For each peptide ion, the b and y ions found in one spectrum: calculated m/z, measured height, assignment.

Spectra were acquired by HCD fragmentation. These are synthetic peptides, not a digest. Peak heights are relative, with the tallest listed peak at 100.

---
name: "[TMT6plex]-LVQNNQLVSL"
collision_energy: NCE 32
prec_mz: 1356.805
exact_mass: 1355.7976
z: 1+
peaks:
- productMz: 343.254
  int: 54
  assignment: "b1"
- productMz: 442.323
  int: 61
  assignment: "b2"
- productMz: 570.381
  int: 50
  assignment: "b3"
- productMz: 684.424
  int: 34
  assignment: "b4"
- productMz: 798.467
  int: 41
  assignment: "b5"
- productMz: 926.526
  int: 100
  assignment: "b6"
- productMz: 1039.610
  int: 96
  assignment: "b7"
- productMz: 1138.678
  int: 62
  assignment: "b8"
- productMz: 1225.710
  int: 19
  assignment: "b9"

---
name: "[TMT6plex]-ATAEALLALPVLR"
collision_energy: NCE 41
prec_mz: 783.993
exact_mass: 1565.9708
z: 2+
peaks:
- productMz: 175.119
  int: 73
  assignment: "y1"
- productMz: 288.203
  int: 10
  assignment: "y2"
- productMz: 301.207
  int: 47
  assignment: "b1"
- productMz: 387.271
  int: 2
  assignment: "y3"
- productMz: 402.255
  int: 32
  assignment: "b2"
- productMz: 473.292
  int: 22
  assignment: "b3"
- productMz: 484.324
  int: 39
  assignment: "y4"
- productMz: 597.408
  int: 12
  assignment: "y5"
- productMz: 602.335
  int: 57
  assignment: "b4"
- productMz: 668.445
  int: 15
  assignment: "y6"
- productMz: 673.372
  int: 93
  assignment: "b5"
- productMz: 781.529
  int: 15
  assignment: "y7"
- productMz: 786.456
  int: 100
  assignment: "b6"
- productMz: 894.614
  int: 12
  assignment: "y8"
- productMz: 899.540
  int: 42
  assignment: "b7"
- productMz: 965.651
  int: 30
  assignment: "y9"
- productMz: 970.577
  int: 41
  assignment: "b8"
- productMz: 1083.661
  int: 8
  assignment: "b9"
- productMz: 1094.693
  int: 12
  assignment: "y10"
- productMz: 1165.730
  int: 16
  assignment: "y11"
- productMz: 1266.778
  int: 21
  assignment: "y12"

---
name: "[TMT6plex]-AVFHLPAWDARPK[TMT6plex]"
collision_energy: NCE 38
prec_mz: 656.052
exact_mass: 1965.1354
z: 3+
peaks:
- productMz: 237.168
  int: 5
  assignment: "y2++"
- productMz: 301.207
  int: 24
  assignment: "b1"
- productMz: 315.218
  int: 2
  assignment: "y3++"
- productMz: 342.705
  int: 23
  assignment: "b4++"
- productMz: 350.737
  int: 100
  assignment: "y4++"
- productMz: 376.276
  int: 8
  assignment: "y1"
- productMz: 399.247
  int: 7
  assignment: "b5++"
- productMz: 400.276
  int: 27
  assignment: "b2"
- productMz: 408.250
  int: 2
  assignment: "y5++"
- productMz: 447.774
  int: 2
  assignment: "b6++"
- productMz: 473.328
  int: 36
  assignment: "y2"
- productMz: 483.292
  int: 4
  assignment: "b7++"
- productMz: 501.290
  int: 2
  assignment: "y6++"
- productMz: 547.344
  int: 42
  assignment: "b3"
- productMz: 585.335
  int: 27
  assignment: "y8++"
- productMz: 633.845
  int: 2
  assignment: "b9++"
- productMz: 641.877
  int: 7
  assignment: "y9++"
- productMz: 669.364
  int: 1
  assignment: "b10++"
- productMz: 684.403
  int: 33
  assignment: "b4"
- productMz: 700.467
  int: 14
  assignment: "y4"
- productMz: 710.407
  int: 4
  assignment: "y10++"
- productMz: 747.414
  int: 2
  assignment: "b11++"
- productMz: 783.941
  int: 4
  assignment: "y11++"
- productMz: 797.487
  int: 15
  assignment: "b5"
- productMz: 815.494
  int: 2
  assignment: "y5"
- productMz: 833.475
  int: 1
  assignment: "y12++"
- productMz: 1001.573
  int: 1
  assignment: "y6"
- productMz: 1072.610
  int: 2
  assignment: "y7"
- productMz: 1169.663
  int: 24
  assignment: "y8"
- productMz: 1266.683
  int: 4
  assignment: "b9"
- productMz: 1282.747
  int: 3
  assignment: "y9"
- productMz: 1419.806
  int: 1
  assignment: "y10"

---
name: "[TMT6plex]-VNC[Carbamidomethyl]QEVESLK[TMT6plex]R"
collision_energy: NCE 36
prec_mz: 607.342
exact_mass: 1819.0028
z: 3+
peaks:
- productMz: 175.119
  int: 71
  assignment: "y1"
- productMz: 266.692
  int: 3
  assignment: "y2++"
- productMz: 323.234
  int: 5
  assignment: "y3++"
- productMz: 329.239
  int: 39
  assignment: "b1"
- productMz: 366.750
  int: 100
  assignment: "y4++"
- productMz: 431.271
  int: 7
  assignment: "y5++"
- productMz: 443.282
  int: 33
  assignment: "b2"
- productMz: 480.806
  int: 86
  assignment: "y6++"
- productMz: 532.377
  int: 4
  assignment: "y2"
- productMz: 545.327
  int: 7
  assignment: "y7++"
- productMz: 603.312
  int: 25
  assignment: "b3"
- productMz: 609.356
  int: 9
  assignment: "y8++"
- productMz: 645.461
  int: 4
  assignment: "y3"
- productMz: 689.372
  int: 19
  assignment: "y9++"
- productMz: 731.371
  int: 34
  assignment: "b4"
- productMz: 732.493
  int: 14
  assignment: "y4"
- productMz: 746.393
  int: 91
  assignment: "y10++"
- productMz: 823.453
  int: 69
  assignment: "b10++"
- productMz: 860.413
  int: 84
  assignment: "b5"
- productMz: 959.482
  int: 18
  assignment: "b6"
- productMz: 960.604
  int: 10
  assignment: "y6"
- productMz: 1088.524
  int: 27
  assignment: "b7"
- productMz: 1175.556
  int: 6
  assignment: "b8"
- productMz: 1217.705
  int: 5
  assignment: "y8"
- productMz: 1377.736
  int: 4
  assignment: "y9"
- productMz: 1491.779
  int: 7
  assignment: "y10"

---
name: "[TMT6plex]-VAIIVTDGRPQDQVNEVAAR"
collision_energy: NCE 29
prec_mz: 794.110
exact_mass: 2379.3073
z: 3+
peaks:
- productMz: 175.119
  int: 16
  assignment: "y1"
- productMz: 329.239
  int: 16
  assignment: "b1"
- productMz: 400.276
  int: 16
  assignment: "b2"
- productMz: 416.262
  int: 11
  assignment: "y4"
- productMz: 513.360
  int: 21
  assignment: "b3"
- productMz: 577.858
  int: 16
  assignment: "b9++"
- productMz: 613.810
  int: 11
  assignment: "y11++"
- productMz: 626.444
  int: 16
  assignment: "b4"
- productMz: 720.371
  int: 100
  assignment: "y13++"
- productMz: 725.512
  int: 11
  assignment: "b5"
- productMz: 747.927
  int: 26
  assignment: "b12++"
- productMz: 877.943
  int: 5
  assignment: "y16++"
- productMz: 886.474
  int: 26
  assignment: "y8"
- productMz: 934.485
  int: 11
  assignment: "y17++"
- productMz: 941.587
  int: 32
  assignment: "b7"
- productMz: 983.034
  int: 16
  assignment: "b16++"
- productMz: 991.027
  int: 11
  assignment: "y18++"
- productMz: 1026.545
  int: 26
  assignment: "y19++"
- productMz: 1032.568
  int: 5
  assignment: "b17++"
- productMz: 1103.605
  int: 5
  assignment: "b19++"
- productMz: 1226.612
  int: 21
  assignment: "y11"

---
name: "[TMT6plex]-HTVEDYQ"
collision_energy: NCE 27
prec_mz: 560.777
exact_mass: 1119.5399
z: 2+
peaks:
- productMz: 147.076
  int: 73
  assignment: "y1"
- productMz: 310.140
  int: 37
  assignment: "y2"
- productMz: 348.698
  int: 8
  assignment: "b4++"
- productMz: 406.211
  int: 100
  assignment: "b5++"
- productMz: 468.277
  int: 8
  assignment: "b2"
- productMz: 487.743
  int: 25
  assignment: "b6++"
- productMz: 567.345
  int: 26
  assignment: "b3"
- productMz: 696.388
  int: 21
  assignment: "b4"
- productMz: 811.415
  int: 85
  assignment: "b5"
- productMz: 974.478
  int: 71
  assignment: "b6"

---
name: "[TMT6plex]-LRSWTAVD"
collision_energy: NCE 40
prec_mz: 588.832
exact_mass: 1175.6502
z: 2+
peaks:
- productMz: 134.045
  int: 6
  assignment: "y1"
- productMz: 233.113
  int: 25
  assignment: "y2"
- productMz: 343.254
  int: 13
  assignment: "b1"
- productMz: 386.737
  int: 14
  assignment: "b4++"
- productMz: 437.261
  int: 82
  assignment: "b5++"
- productMz: 472.779
  int: 100
  assignment: "b6++"
- productMz: 499.355
  int: 5
  assignment: "b2"
- productMz: 522.314
  int: 34
  assignment: "b7++"
- productMz: 586.387
  int: 6
  assignment: "b3"
- productMz: 772.467
  int: 5
  assignment: "b4"
- productMz: 834.410
  int: 4
  assignment: "y7"
- productMz: 873.514
  int: 25
  assignment: "b5"
- productMz: 944.552
  int: 36
  assignment: "b6"

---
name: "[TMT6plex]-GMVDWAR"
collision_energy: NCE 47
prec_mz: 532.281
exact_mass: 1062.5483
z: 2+
peaks:
- productMz: 175.119
  int: 100
  assignment: "y1"
- productMz: 246.156
  int: 12
  assignment: "y2"
- productMz: 287.192
  int: 31
  assignment: "b1"
- productMz: 418.232
  int: 49
  assignment: "b2"
- productMz: 432.235
  int: 63
  assignment: "y3"
- productMz: 517.301
  int: 17
  assignment: "b3"
- productMz: 547.262
  int: 4
  assignment: "y4"
- productMz: 632.328
  int: 73
  assignment: "b4"
- productMz: 646.331
  int: 2
  assignment: "y5"
- productMz: 777.371
  int: 1
  assignment: "y6"
- productMz: 818.407
  int: 1
  assignment: "b5"

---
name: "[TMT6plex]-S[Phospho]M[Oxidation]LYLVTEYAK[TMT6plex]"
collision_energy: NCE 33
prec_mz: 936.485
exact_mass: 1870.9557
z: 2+
peaks:
- productMz: 376.276
  int: 78
  assignment: "y1"
- productMz: 397.169
  int: 55
  assignment: "b1"
- productMz: 447.313
  int: 55
  assignment: "y2"
- productMz: 544.204
  int: 6
  assignment: "b2"
- productMz: 610.376
  int: 63
  assignment: "y3"
- productMz: 657.288
  int: 19
  assignment: "b3"
- productMz: 739.419
  int: 35
  assignment: "y4"
- productMz: 820.351
  int: 25
  assignment: "b4"
- productMz: 840.466
  int: 100
  assignment: "y5"
- productMz: 933.435
  int: 16
  assignment: "b5"
- productMz: 939.535
  int: 60
  assignment: "y6"
- productMz: 1032.504
  int: 10
  assignment: "b6"
- productMz: 1052.619
  int: 41
  assignment: "y7"
- productMz: 1215.682
  int: 23
  assignment: "y8"
- productMz: 1262.594
  int: 3
  assignment: "b8"
- productMz: 1328.766
  int: 9
  assignment: "y9"

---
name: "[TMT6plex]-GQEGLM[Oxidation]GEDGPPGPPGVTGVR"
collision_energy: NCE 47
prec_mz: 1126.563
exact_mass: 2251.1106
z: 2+
peaks:
- productMz: 175.119
  int: 80
  assignment: "y1"
- productMz: 274.187
  int: 8
  assignment: "y2"
- productMz: 287.192
  int: 100
  assignment: "b1"
- productMz: 331.209
  int: 43
  assignment: "y3"
- productMz: 415.250
  int: 98
  assignment: "b2"
- productMz: 432.257
  int: 18
  assignment: "y4"
- productMz: 517.293
  int: 8
  assignment: "y11++"
- productMz: 531.325
  int: 7
  assignment: "y5"
- productMz: 544.293
  int: 78
  assignment: "b3"
- productMz: 588.346
  int: 6
  assignment: "y6"
- productMz: 601.314
  int: 96
  assignment: "b4"
- productMz: 603.317
  int: 3
  assignment: "y13++"
- productMz: 685.399
  int: 15
  assignment: "y7"
- productMz: 714.398
  int: 42
  assignment: "b5"
- productMz: 782.452
  int: 23
  assignment: "y8"
- productMz: 839.473
  int: 10
  assignment: "y9"
- productMz: 861.434
  int: 2
  assignment: "b6"
- productMz: 936.526
  int: 13
  assignment: "y10"
- productMz: 1033.579
  int: 14
  assignment: "y11"
- productMz: 1090.600
  int: 80
  assignment: "y12"
- productMz: 1205.627
  int: 3
  assignment: "y13"
- productMz: 1391.691
  int: 2
  assignment: "y15"

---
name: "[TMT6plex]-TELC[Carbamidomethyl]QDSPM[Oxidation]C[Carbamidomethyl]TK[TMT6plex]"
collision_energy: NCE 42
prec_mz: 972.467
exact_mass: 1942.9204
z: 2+
peaks:
- productMz: 331.218
  int: 43
  assignment: "b1"
- productMz: 376.276
  int: 49
  assignment: "y1"
- productMz: 460.260
  int: 100
  assignment: "b2"
- productMz: 477.323
  int: 36
  assignment: "y2"
- productMz: 573.345
  int: 36
  assignment: "b3"
- productMz: 637.354
  int: 20
  assignment: "y3"
- productMz: 733.375
  int: 19
  assignment: "b4"
- productMz: 861.434
  int: 10
  assignment: "b5"
- productMz: 968.474
  int: 1
  assignment: "y6"
- productMz: 976.461
  int: 45
  assignment: "b6"
- productMz: 1063.493
  int: 12
  assignment: "b7"
- productMz: 1307.581
  int: 3
  assignment: "b9"

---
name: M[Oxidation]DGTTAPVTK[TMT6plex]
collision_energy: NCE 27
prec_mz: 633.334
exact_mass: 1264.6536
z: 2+
peaks:
- productMz: 263.070
  int: 7
  assignment: "b2"
- productMz: 320.091
  int: 3
  assignment: "b3"
- productMz: 376.276
  int: 4
  assignment: "y1"
- productMz: 421.139
  int: 7
  assignment: "b4"
- productMz: 477.323
  int: 7
  assignment: "y2"
- productMz: 522.186
  int: 3
  assignment: "b5"
- productMz: 576.392
  int: 2
  assignment: "y3"
- productMz: 593.224
  int: 13
  assignment: "b6"
- productMz: 673.445
  int: 100
  assignment: "y4"
- productMz: 744.482
  int: 17
  assignment: "y5"
- productMz: 845.529
  int: 13
  assignment: "y6"
- productMz: 946.577
  int: 2
  assignment: "y7"
- productMz: 1003.599
  int: 2
  assignment: "y8"

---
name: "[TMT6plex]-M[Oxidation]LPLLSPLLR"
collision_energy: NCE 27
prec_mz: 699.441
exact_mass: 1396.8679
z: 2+
peaks:
- productMz: 175.119
  int: 42
  assignment: "y1"
- productMz: 377.206
  int: 39
  assignment: "b1"
- productMz: 490.290
  int: 55
  assignment: "b2"
- productMz: 498.340
  int: 7
  assignment: "y4"
- productMz: 585.372
  int: 7
  assignment: "y5"
- productMz: 700.427
  int: 100
  assignment: "b4"
- productMz: 900.543
  int: 10
  assignment: "b6"
- productMz: 908.593
  int: 40
  assignment: "y8"
- productMz: 1021.677
  int: 13
  assignment: "y9"
- productMz: 1110.679
  int: 4
  assignment: "b8"
- productMz: 1223.763
  int: 9
  assignment: "b9"